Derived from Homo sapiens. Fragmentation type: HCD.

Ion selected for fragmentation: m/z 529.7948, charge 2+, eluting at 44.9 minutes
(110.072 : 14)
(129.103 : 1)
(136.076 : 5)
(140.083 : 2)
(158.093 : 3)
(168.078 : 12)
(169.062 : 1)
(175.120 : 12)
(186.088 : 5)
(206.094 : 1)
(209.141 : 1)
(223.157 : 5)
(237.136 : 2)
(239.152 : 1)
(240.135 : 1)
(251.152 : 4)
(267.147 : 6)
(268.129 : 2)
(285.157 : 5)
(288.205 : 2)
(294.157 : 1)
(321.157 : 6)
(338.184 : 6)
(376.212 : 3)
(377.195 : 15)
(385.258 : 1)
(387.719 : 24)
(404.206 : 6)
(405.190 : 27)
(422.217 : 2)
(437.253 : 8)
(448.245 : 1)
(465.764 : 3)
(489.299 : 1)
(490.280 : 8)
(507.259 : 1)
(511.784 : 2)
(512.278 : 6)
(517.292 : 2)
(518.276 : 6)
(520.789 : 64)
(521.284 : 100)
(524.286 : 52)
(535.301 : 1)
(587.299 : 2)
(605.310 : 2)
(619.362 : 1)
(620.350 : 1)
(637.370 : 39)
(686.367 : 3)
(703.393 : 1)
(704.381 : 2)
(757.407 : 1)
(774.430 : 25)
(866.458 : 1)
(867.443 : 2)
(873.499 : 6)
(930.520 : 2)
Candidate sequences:
1. QGVHISVYR - 0.99
Chemical formula: C47H75N15O13 | Intensity explained: 90% | Bond coverage: 8 of 8 | Protein match: U4/U6 small nuclear ribonucleoprotein Prp3 (PRPF3, O43395) | Residues the ladder does not order: none
Peaks accounted for:
175.12: y1
338.18: y2
437.25: y3
524.29: y4
637.37: y5
774.43: y6
387.72: y6^2+
873.50: y7
930.52: y8
465.76: y8^2+
186.09: b2
285.16: b3
422.22: b4
535.30: b5
321.16: y2-NH3
507.26: y4-NH3
619.36: y5-H2O
620.35: y5-NH3
757.41: y6-NH3
168.08: b2-H2O
169.06: b2-NH3
267.15: b3-H2O
268.13: b3-NH3
404.21: b4-H2O
405.19: b4-NH3
517.29: b5-H2O
518.28: b5-NH3
605.31: b6-NH3
703.39: b7-H2O
704.38: b7-NH3
866.46: b8-H2O
867.44: b8-NH3
158.09: a2
520.79: p-H2O^2+
521.28: p-NH3^2+
209.14: internal VH-CO
223.16: internal HI-CO
237.14: internal VH
251.15: internal HI
294.16: internal GVH
110.07: imm(H)
136.08: imm(Y)